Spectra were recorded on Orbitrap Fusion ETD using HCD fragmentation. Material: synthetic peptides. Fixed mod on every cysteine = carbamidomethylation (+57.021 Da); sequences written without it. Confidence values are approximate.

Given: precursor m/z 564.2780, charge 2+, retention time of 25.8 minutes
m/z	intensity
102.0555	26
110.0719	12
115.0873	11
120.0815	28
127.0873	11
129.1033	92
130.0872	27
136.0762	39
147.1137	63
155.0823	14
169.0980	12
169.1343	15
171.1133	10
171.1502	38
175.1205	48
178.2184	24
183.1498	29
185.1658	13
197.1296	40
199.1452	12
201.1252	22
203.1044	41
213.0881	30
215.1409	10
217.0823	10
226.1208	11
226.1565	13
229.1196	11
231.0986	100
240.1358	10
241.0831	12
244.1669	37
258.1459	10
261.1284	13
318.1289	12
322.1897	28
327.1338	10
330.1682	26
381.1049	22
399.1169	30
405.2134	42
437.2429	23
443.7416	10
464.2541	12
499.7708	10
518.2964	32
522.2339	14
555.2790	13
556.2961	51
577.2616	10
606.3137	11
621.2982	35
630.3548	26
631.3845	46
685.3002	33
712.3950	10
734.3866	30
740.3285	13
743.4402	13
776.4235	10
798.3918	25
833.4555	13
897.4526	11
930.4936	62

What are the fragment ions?
imm(E) (102.0555); imm(Y) (136.0762); y1 (175.1205); a2 (203.1044); b2-H2O (213.0881); b2 (231.0986); b3 (330.1682); y4 (522.2339); parent-H2O²⁺ (555.2790); b5 (606.3137); y5-CH4SO (621.2982); y5 (685.3002); y6-CH4SO (734.3866); y6 (798.3918); y7-CH4SO (833.4555); y7 (897.4526)

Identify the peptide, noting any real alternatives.
TEVIYEAM[Oxidation]R
Estimated confidence: firm
Not ruled out: none close

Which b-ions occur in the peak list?
b2, b3 and b5.

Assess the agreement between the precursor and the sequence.
Referenced to the computed m/z of 564.2737, the error is +7.6 ppm.